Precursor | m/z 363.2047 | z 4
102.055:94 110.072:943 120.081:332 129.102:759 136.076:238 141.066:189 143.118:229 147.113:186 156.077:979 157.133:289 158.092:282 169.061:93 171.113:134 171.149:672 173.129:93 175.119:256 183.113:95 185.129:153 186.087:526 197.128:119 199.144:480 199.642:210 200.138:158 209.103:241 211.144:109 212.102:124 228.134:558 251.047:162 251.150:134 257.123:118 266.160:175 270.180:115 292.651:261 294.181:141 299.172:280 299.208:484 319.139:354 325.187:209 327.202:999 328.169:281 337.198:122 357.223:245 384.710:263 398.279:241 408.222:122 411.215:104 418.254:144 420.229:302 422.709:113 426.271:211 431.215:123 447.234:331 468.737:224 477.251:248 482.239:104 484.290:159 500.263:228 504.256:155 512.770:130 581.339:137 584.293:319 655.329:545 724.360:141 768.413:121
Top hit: VVAGVANALAHKYH - very high
PTMs: none | Error: +0.6 ppm | Bonds covered: 12 of 13 | Precursor neutral mass: 1448.790 Da | Stretches of unproven order: none
Ion assignments: 156.077 is y_1; 319.139 is y_2; 447.234 is y_3; 584.293 is y_4; 292.651 is y_4²⁺; 655.329 is y_5; 328.169 is y_5²⁺; 768.413 is y_6; 384.710 is y_6²⁺; 420.229 is y_7²⁺; 477.251 is y_8²⁺; 512.770 is y_9²⁺; 199.144 is b_2; 270.180 is b_3; 327.202 is b_4; 426.271 is b_5; 468.737 is y_8-NH3²⁺; 504.256 is y_9-NH3²⁺; 171.149 is a_2; 299.208 is a_4; 143.118 is int(VA-CO); 157.133 is int(AL-CO); 158.092 is int(AN-CO); 171.113 is int(VA); 185.129 is int(AL); 186.087 is int(AN); 209.103 is int(AH); 228.134 is int(VAG); 257.123 is int(ANA); 266.160 is int(HK); 299.172 is int(NAL); 337.198 is int(AHK); 500.263 is int(AHKY); 110.072 is imm H; 136.076 is imm Y

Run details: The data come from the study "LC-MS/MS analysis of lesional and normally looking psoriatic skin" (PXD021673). The analysed material came from Homo sapiens. Experimental condition: material: healthy skin; clinical group: healthy volunteer. Enzyme used for proteolysis: trypsin. These are HCD spectra acquired on Q Exactive.